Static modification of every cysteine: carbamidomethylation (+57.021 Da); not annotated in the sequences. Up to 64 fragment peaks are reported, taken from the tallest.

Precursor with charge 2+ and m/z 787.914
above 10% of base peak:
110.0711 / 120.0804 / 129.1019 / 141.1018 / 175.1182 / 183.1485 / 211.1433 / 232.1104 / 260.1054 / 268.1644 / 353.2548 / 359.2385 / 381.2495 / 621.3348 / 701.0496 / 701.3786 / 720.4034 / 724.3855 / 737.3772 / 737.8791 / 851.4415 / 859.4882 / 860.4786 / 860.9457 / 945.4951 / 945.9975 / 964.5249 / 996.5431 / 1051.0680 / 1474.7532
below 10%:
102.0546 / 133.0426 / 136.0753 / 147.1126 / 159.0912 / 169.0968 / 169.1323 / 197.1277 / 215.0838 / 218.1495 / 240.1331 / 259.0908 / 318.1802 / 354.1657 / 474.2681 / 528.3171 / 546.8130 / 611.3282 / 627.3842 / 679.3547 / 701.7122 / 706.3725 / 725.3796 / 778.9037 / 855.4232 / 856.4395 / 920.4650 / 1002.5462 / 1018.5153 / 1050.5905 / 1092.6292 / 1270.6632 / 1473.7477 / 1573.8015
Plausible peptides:
  (-17.03)-QLEEKLMVFDLAR: 99%
Modifications: cyclisation to pyroglutamate on the N-terminus
Chemical formula: C71H115N17O21S
Explained intensity: 26%
Bonds covered: 9 of 12
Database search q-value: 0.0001
Precursor neutral mass: 1573.813 Da
Residues the ladder does not order: Q1-E3, L11-A12
Peak annotations: {"851.44": "y7+", "964.52": "y8+", "120.08": "imm F", "720.40": "y6+", "621.33": "y5+", "724.39": "b6+", "359.24": "y3+", "175.12": "y1+", "546.81": "y9++", "102.05": "imm E", "706.37": "b6-H2O+", "611.33": "y10++", "354.17": "b3+", "855.42": "b7+", "778.90": "precursor-H2O++", "197.13": "a2+", "1092.63": "y9+", "474.27": "y4+"}

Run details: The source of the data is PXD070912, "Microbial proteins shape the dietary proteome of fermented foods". Metaproteomic survey of 17 fermented foods, each analysed in triplicate, to measure how much microbial protein contributes to the food proteome. This subset holds three tempeh runs. Protease for the digest: trypsin. MS/MS on Orbitrap Exploris 480, fragmentation by HCD.